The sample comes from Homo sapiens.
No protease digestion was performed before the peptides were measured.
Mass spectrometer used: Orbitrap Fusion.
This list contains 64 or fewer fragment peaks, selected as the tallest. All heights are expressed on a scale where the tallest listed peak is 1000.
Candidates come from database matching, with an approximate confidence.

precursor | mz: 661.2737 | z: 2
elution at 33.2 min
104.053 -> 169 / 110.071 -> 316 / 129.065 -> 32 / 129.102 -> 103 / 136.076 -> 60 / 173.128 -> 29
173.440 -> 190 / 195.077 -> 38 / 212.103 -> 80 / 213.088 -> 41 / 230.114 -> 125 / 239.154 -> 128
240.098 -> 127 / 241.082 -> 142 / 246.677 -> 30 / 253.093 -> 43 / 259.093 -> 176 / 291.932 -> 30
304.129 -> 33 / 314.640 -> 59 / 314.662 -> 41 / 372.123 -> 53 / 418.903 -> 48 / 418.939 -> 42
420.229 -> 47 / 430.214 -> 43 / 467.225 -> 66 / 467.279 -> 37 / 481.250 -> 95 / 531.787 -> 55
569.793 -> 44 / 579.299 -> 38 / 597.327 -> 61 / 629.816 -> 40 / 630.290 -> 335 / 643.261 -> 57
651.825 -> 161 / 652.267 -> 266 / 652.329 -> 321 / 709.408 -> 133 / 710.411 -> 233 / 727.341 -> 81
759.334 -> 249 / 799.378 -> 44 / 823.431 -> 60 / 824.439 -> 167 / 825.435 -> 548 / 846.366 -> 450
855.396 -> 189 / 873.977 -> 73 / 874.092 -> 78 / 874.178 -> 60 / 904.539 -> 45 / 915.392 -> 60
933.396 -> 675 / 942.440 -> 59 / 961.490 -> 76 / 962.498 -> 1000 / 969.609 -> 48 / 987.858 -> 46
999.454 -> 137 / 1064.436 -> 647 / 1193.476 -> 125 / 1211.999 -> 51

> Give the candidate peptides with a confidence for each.
QEMSSEYREY
Est. probability: 99%

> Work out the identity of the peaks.
467.225: y3
630.290: y4
759.334: y5
846.366: y6
933.396: y7
1064.436: y8
1193.476: y9
915.392: y7-H2O
240.098: b2-H2O
241.082: b2-NH3
372.123: b3-NH3
230.114: a2
652.267: parent-H2O++
104.053: immonium M
136.076: immonium Y

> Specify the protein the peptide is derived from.
Ethanolamine-phosphate cytidylyltransferase (PCYT2, Q99447), residues 164 to 173.

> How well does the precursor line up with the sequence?
Theoretical m/z 661.2719; mass error +2.7 ppm.

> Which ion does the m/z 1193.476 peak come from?
That peak, m/z 1193.476, is y9: the last 9 residues (EMSSEYREY), charge 1+.

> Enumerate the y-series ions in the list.
y3, y4, y5, y6, y7, y8 and y9.